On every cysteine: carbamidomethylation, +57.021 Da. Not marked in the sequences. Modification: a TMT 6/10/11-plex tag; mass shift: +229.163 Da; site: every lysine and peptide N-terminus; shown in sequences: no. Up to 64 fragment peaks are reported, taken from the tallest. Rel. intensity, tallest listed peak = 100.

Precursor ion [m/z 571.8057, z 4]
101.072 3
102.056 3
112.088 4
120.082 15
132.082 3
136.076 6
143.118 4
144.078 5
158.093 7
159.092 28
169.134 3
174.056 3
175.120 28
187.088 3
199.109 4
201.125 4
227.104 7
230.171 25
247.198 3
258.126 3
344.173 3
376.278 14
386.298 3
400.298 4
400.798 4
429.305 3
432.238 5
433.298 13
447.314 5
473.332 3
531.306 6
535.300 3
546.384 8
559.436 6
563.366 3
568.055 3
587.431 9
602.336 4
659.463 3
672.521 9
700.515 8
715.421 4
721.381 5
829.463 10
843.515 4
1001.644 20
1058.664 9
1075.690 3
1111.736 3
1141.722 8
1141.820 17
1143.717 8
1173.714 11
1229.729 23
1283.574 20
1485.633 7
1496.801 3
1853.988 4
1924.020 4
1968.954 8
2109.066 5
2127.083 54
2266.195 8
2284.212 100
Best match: unknown
Precursor neutral mass: 2283.194 Da

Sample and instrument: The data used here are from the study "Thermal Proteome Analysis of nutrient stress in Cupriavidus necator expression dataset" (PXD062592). The sample was prepared from Cupriavidus necator H16. Recorded for this sample: strain: H16; material: cells. Proteins were subjected to digestion with trypsin. The mass spectrometer was Q Exactive. The software merged each recognised isotope cluster into one peak at charge 1.